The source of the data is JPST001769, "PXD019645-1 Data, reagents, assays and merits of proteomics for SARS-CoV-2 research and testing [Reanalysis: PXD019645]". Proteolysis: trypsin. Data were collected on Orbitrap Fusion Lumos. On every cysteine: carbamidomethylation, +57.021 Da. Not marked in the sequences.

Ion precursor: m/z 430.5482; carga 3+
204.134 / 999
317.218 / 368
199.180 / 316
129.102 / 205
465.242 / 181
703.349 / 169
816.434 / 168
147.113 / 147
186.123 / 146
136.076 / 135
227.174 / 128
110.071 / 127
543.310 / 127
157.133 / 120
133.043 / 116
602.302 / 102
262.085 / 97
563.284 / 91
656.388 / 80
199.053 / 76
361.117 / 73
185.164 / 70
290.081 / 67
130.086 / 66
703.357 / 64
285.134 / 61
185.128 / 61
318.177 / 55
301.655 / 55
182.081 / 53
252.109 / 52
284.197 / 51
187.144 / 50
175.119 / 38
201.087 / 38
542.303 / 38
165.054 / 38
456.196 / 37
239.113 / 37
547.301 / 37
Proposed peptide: CEAIITHFNGK [0.99]
Modified residues: only the fixed ones | Formula: C56H88N16O17S | Backbone bonds with an ion: 9 of 10
Annotated peaks: 147.113: y1+ | 204.134: y2+ | 318.177: y3+ | 465.242: y4+ | 602.302: y5+ | 301.655: y5++ | 703.349: y6+ | 816.434: y7+ | 290.081: b2+ | 361.117: b3+ | 129.102: y1-H2O+ | 130.086: y1-NH3+ | 186.123: y2-H2O+ | 133.043: a1+ | 262.085: a2+ | 157.133: internal AI-CO | 185.128: internal AI | 199.180: internal II-CO | 201.087: internal EA | 227.174: internal II | 239.113: internal TH | 285.134: internal HF | 456.196: internal HFNG | 110.071: Imm-H